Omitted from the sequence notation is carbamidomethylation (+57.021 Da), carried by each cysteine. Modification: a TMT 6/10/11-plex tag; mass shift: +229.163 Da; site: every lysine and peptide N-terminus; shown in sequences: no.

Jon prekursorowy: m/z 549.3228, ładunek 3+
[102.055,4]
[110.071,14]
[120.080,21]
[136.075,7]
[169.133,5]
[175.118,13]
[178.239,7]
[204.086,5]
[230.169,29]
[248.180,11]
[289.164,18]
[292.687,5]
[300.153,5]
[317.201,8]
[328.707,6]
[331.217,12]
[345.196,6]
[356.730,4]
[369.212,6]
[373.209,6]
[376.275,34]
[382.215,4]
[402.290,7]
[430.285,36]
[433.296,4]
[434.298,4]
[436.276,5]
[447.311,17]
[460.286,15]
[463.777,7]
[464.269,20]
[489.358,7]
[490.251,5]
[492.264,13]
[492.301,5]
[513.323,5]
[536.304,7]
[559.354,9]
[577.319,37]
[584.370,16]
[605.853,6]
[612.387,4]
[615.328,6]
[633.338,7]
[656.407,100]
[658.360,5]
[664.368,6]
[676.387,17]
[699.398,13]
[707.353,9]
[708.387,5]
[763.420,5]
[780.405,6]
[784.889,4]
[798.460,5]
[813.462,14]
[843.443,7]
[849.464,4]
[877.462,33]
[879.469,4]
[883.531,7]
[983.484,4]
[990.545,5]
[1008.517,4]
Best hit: SLM(ox)VSNIPVTAIR (0.99)
Modifications: oxidation on M3 | Precursor error: +1.8 ppm | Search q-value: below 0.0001 | Protein match: Dimethylglycine dehydrogenase (DMGDH, A0ABI7YBQ1) | Location: 659-671 | Species: Felis catus | Neutral mass: 1644.947 Da | Stretches of unproven order: T10-I12
Annotation: y1 175.118, y4 460.286, y5 559.354, y6 656.407, y6²⁺ 328.707, y8 883.531, b1 317.201, b2 430.285, b3 577.319, b4 676.387, b5 763.420, b6 877.462, b7 990.545, b3-CH4SO 513.323, b4-CH4SO 612.387, b6-CH4SO 813.462, a2 402.290, a6 849.464, internal-PVTA 369.212, tag ion 230.169

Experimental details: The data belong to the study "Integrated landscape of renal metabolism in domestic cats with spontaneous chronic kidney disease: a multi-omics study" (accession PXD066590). Sample species: Felis catus. Enzyme: trypsin. The experiment used Orbitrap Fusion Lumos as its mass spectrometer.